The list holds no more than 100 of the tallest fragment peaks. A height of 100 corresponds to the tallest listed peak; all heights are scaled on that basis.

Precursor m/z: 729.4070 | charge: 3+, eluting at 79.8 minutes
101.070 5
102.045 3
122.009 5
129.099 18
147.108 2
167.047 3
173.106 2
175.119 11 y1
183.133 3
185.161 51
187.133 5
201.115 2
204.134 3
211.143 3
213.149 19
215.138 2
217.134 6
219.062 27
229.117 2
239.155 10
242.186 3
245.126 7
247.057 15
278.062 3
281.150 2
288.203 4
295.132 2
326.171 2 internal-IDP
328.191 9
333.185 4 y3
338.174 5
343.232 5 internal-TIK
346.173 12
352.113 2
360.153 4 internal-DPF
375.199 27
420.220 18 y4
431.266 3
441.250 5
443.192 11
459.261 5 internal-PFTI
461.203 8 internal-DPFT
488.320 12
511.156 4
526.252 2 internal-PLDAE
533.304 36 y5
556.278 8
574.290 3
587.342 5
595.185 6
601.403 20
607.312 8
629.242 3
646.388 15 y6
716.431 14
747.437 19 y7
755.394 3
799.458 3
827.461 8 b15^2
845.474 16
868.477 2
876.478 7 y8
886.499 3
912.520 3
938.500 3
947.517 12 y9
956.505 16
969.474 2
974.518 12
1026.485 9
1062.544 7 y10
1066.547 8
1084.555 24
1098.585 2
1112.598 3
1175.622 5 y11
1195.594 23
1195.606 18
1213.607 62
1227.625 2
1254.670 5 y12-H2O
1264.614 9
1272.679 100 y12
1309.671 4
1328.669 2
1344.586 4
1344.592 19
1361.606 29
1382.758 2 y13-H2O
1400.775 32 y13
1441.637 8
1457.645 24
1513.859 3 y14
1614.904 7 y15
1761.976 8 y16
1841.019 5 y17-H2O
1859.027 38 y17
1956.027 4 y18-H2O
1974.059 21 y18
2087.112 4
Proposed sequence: VIDPFTIKPLDAETIISSAR
Posterior probability: 0.99
Modified residues: none
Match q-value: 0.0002

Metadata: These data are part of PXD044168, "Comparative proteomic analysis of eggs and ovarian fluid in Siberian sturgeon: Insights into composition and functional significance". Sample source (organism): Acipenser baerii. Enzyme used for proteolysis: trypsin. These spectra were measured on Orbitrap Exploris 480.